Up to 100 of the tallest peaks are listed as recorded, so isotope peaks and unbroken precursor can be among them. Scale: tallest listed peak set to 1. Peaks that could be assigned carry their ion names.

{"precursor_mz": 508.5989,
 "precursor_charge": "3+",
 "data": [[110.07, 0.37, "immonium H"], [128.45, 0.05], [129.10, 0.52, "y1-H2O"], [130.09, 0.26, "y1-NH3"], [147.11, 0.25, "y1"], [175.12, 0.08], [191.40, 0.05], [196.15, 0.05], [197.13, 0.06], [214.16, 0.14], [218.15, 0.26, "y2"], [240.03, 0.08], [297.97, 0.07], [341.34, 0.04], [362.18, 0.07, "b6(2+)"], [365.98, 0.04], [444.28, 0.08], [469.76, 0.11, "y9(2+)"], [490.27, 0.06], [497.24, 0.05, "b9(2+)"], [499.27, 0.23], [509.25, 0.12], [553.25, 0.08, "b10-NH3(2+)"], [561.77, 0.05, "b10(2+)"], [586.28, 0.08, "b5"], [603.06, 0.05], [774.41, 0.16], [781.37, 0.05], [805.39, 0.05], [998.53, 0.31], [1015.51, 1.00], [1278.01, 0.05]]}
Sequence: KEAEQHAAQEALAK 90%
Mods: none
Formula: C64H106N20O23
Share of listed intensity explained: 43%
Bond coverage: 6 of 13
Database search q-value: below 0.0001
Protein: Ribonuclease 3 (rnc, P51833)
Residues: 228-241
Observed mass: 1522.775 Da
Stretches of unproven order: K1-Q5, A7-Q9, A11-L12

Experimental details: Species: Bacillus subtilis subsp. subtilis str. 168. Experimental condition: strain: 168. Cleaved with trypsin. Note that the instrument was Q Exactive.